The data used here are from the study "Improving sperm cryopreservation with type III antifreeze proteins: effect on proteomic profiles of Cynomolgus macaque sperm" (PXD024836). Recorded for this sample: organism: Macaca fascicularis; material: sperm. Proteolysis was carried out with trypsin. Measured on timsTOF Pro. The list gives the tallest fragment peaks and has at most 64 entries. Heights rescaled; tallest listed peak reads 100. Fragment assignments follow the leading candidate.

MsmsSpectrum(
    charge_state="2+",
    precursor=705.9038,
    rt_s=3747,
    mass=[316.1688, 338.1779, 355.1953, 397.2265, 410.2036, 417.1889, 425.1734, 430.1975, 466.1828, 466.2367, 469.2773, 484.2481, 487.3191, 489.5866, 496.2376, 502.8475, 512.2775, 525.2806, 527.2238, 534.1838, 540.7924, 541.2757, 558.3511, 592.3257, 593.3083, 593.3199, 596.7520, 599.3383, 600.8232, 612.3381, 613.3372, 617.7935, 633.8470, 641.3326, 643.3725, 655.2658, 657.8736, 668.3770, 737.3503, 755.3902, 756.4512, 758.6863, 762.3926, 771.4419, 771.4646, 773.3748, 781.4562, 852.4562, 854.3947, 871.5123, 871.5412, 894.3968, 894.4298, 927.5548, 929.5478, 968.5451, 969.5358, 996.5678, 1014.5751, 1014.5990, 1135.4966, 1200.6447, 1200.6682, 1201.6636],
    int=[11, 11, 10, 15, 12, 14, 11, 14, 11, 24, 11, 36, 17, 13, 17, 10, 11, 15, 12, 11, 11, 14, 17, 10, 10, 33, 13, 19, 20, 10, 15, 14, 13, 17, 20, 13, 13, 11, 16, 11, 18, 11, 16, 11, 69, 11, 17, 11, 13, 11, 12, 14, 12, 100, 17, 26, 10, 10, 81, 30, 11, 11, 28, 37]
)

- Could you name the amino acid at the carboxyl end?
  The residue is lysine (K).

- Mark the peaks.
  487.32: y5, 558.35: y6, 771.46: y8, 927.55: y10, 1014.60: y11, 1200.67: y12, 397.23: b3, 484.25: b4, 541.28: b5, 996.57: y11-H2O, 592.33: y12-NH3++, 466.24: b4-H2O, 737.35: b7-NH3, 1201.66: y12 13C

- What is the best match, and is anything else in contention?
  PLWSGVNVAGVALK
Assignment confidence: 0.99

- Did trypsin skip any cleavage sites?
  The peptide contains none.

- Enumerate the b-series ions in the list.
  b3, b4 and b5.

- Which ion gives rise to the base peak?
  The annotation at m/z 927.5548 is y10, which stands for the last 10 residues (GVNVAGVALK), charge 1+.